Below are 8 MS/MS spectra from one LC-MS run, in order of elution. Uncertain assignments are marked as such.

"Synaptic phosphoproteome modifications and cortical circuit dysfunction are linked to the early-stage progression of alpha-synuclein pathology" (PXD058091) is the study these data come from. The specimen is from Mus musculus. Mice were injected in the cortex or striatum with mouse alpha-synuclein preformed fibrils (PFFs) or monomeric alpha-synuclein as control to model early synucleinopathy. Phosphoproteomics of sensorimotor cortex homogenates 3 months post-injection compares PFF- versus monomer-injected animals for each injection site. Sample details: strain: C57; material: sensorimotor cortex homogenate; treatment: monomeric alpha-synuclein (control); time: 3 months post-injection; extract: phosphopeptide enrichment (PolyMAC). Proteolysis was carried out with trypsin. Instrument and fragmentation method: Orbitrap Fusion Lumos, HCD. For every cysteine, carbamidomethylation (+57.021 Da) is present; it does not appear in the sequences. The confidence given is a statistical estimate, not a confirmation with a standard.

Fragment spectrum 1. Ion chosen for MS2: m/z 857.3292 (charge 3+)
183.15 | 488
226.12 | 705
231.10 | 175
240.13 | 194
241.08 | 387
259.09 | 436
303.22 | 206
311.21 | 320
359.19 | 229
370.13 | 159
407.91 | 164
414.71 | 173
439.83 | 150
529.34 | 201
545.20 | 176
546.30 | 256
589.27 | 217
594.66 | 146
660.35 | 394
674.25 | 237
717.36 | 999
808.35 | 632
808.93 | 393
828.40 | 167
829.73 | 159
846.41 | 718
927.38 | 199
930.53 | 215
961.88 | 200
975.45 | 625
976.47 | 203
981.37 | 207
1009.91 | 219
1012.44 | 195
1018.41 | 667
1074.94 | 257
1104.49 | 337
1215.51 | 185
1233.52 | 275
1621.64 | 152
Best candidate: AGPLGGS(ph)S(ph)YEEEEEEEGGGGGERK 0.55; alternatively AGPLGGS(ph)SY(ph)EEEEEEEGGGGGERK 0.15; alternatively AGPLGGSS(ph)Y(ph)EEEEEEEGGGGGERK 0.15
Species: Mus musculus
Peak identities for the first candidate: y8 = 717.36, y9 = 846.41, b3 = 226.12, y10 = 975.45, internal EE = 259.09, y7 = 660.35, internal EE-H2O = 241.08, y11 = 1104.49, y12 = 1233.52, y5 = 546.30, y8 2+ = 359.19, b10-H3PO4 = 981.37, y2 = 303.22, y12-H2O = 1215.51, internal EE-CO = 231.10, y9-H2O 2+ = 414.71, y9-H2O = 828.40

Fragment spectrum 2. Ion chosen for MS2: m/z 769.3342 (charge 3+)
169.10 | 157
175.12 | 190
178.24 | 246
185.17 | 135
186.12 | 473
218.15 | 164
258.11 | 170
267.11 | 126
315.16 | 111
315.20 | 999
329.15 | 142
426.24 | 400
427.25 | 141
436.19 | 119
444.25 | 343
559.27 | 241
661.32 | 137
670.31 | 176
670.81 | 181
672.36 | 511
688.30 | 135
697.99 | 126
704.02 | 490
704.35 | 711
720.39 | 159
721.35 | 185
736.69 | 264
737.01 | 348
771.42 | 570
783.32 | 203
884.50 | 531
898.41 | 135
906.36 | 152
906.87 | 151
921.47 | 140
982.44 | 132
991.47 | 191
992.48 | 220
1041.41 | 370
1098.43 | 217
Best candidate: KGS(ph)AEGS(ph)SDEEGKLVIDEPAK 0.30; alternatively KGSAEGS(ph)S(ph)DEEGKLVIDEPAK 0.30; alternatively KGS(ph)AEGSS(ph)DEEGKLVIDEPAK 0.30
Species: Mus musculus
Peak identities for the first candidate: y3 = 315.20, y7 = 771.42, y8 = 884.50, y6 = 672.36, b2 = 186.12, y4-H2O = 426.24, y4 = 444.25, y5 = 559.27, internal AEG = 258.11, y2 = 218.15, b2-NH3 = 169.10, internal EGK = 315.16

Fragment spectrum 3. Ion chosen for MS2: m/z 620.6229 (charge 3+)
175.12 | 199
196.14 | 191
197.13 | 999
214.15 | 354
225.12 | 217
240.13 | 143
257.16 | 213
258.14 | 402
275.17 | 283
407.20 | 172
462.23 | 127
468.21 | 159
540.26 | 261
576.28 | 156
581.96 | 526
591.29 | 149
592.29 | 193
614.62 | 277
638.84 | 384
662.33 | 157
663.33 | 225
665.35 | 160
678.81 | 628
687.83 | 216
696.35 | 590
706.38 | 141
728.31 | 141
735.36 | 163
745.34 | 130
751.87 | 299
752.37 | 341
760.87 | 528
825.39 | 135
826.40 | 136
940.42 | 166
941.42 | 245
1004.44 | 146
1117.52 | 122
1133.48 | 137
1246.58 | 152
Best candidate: QLEDGRTLS(ph)DYNIQK 0.85; alternatively QLEDGRT(ph)LSDYNIQK 0.05
Monoisotopic mass: 1858.8462 Da
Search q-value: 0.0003
Peak identities for the first candidate: y11-H2O 2+ = 678.81, y12-H3PO4 2+ = 696.35, y13-H3PO4 2+ = 760.87, y2-NH3 = 258.14, y11-H3PO4 2+ = 638.84, a2 = 214.15, y2 = 275.17, p-H2O 3+ = 614.62, b2-NH3 = 225.12, y11 2+ = 687.83, y2-H2O = 257.16, y5 = 665.35, b4-H2O = 468.21, y12 2+ = 745.34

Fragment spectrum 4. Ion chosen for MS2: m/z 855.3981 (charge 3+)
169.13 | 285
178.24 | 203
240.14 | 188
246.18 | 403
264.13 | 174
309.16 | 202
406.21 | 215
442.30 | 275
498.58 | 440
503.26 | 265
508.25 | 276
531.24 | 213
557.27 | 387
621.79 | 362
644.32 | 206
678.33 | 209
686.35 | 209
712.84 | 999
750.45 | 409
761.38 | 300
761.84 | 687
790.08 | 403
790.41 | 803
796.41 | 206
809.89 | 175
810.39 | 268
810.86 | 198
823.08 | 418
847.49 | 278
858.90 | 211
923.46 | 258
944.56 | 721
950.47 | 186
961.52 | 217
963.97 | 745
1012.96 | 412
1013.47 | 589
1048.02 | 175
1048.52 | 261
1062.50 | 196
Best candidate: T(ph)GIRTDSREDEIS(ph)PPPPNPVVK 0.30; alternatively TGIRTDS(ph)REDEIS(ph)PPPPNPVVK 0.30; alternatively TGIRT(ph)DSREDEIS(ph)PPPPNPVVK 0.25
Species: Mus musculus
Peak identities for the first candidate: y9 = 944.56, b18-H3PO4 2+ isotope = 1013.47, b18-H3PO4 2+ = 1012.96, y7 = 750.45, y2 = 246.18, b10-H3PO4 2+ = 557.27, b11-H3PO4 2+ = 621.79, y4 = 442.30, internal PPPPN = 503.26, internal PPPN = 406.21, b12-H3PO4 2+ = 678.33, internal PPN = 309.16

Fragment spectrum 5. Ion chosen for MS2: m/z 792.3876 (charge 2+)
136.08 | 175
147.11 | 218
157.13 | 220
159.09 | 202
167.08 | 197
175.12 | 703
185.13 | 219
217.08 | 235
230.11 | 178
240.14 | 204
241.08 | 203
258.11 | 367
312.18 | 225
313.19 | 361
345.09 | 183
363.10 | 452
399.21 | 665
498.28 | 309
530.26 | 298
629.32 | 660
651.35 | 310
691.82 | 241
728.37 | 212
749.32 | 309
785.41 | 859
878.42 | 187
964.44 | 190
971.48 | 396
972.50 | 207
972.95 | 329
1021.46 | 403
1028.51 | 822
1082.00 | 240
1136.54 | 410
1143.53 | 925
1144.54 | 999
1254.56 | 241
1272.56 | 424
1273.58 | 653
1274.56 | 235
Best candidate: LAQENGWGVMVSHR 0.90
Monoisotopic mass: 1582.7674 Da
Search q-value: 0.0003
Species: Mus musculus
Peak identities: y7 = 785.41, y9 = 1028.51, y1 = 175.12, y3 = 399.21, y5 = 629.32, y8 = 971.48, internal QE = 258.11, b3 = 313.19, y4 = 498.28, y12-NH3 2+ = 691.82, y11-NH3 = 1254.56, y2 = 312.18, a2 = 157.13, b2 = 185.13, imm. W = 159.09, internal QE-CO = 230.11

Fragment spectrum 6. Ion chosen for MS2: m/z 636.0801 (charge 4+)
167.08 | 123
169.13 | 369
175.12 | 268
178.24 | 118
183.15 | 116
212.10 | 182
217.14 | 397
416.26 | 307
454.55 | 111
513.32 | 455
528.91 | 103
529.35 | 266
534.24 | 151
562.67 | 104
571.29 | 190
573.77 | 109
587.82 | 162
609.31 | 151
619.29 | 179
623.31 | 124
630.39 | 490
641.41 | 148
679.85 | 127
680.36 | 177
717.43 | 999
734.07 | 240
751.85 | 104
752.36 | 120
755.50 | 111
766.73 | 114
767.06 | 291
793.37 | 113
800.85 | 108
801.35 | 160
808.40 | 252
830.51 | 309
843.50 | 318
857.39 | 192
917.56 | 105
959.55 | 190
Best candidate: IMGPNYT(ph)PGKKEDLYLKPIQR 0.65; alternatively IMGPNY(ph)TPGKKEDLYLKPIQR 0.20
Species: Mus musculus
Peak identities for the first candidate: y4 = 513.32, a2 = 217.14, y3 = 416.26, y1 = 175.12, y5 = 641.41, y7 = 917.56

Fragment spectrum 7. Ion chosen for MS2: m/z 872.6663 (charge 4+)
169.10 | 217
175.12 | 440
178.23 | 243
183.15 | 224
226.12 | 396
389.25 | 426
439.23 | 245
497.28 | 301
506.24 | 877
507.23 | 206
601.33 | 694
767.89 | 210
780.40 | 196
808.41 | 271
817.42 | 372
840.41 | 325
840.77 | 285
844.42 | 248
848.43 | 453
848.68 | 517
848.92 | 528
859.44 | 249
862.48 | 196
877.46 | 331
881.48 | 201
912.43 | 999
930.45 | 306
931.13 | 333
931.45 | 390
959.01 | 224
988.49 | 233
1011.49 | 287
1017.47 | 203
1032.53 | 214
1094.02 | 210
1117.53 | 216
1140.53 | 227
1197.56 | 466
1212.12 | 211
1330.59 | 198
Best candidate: (ac)-SYGRPPPDVEGMTSLKVDNLTYRTS(ph)PDTLR 0.40; alternatively (ac)-SYGRPPPDVEGMTS(ph)LKVDNLTYRTSPDTLR 0.20; alternatively (ac)-SYGRPPPDVEGMT(ph)SLKVDNLTYRTSPDTLR 0.15; alternatively (ac)-SYGRPPPDVEGMTSLKVDNLTYRT(ph)SPDTLR 0.05; alternatively anything else 0.20
Peak identities for the first candidate: b8 = 912.43, b4 = 506.24, y5 = 601.33, b11 = 1197.56, y1 = 175.12, y3 = 389.25, y29 4+ = 840.41, b9 = 1011.49, b10 = 1140.53

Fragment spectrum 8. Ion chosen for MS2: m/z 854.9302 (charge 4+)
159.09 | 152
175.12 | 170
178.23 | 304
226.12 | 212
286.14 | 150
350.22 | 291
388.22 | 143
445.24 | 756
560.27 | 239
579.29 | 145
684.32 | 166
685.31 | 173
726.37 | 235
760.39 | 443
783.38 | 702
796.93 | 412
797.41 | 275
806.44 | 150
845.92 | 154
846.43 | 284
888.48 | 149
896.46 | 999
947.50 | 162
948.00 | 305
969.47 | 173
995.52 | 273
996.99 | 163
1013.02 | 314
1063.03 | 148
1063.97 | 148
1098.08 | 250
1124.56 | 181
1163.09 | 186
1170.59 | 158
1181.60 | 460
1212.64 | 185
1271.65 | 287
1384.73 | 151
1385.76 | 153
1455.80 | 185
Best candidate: VIHDNFGIVEGLMTTVHAIT(ph)ATQKTVDGPSGK 0.50; alternatively VIHDNFGIVEGLMTTVHAITAT(ph)QKTVDGPSGK 0.45
Peak identities for the first candidate: b8 = 896.46, y5 = 445.24, b7 = 783.38, b11 = 1181.60, y8 = 760.39, y16-H3PO4 2+ = 796.93, y20-H3PO4 2+ = 1013.02, y19-H3PO4 2+ isotope = 948.00, b3 = 350.22, y13-H3PO4 = 1271.65, y16 2+ isotope = 846.43, b9 = 995.52, y22-H3PO4 2+ = 1098.08, y6 = 560.27, b6 = 726.37, y15-H3PO4 = 1455.80, b10 = 1124.56, y13 2+ = 685.31, y19-H3PO4 2+ = 947.50, y12-H2O = 1170.59, y16 2+ = 845.92, y14-H3PO4 = 1384.73, internal VEG = 286.14, y9 = 888.48, b5 = 579.29, y4 = 388.22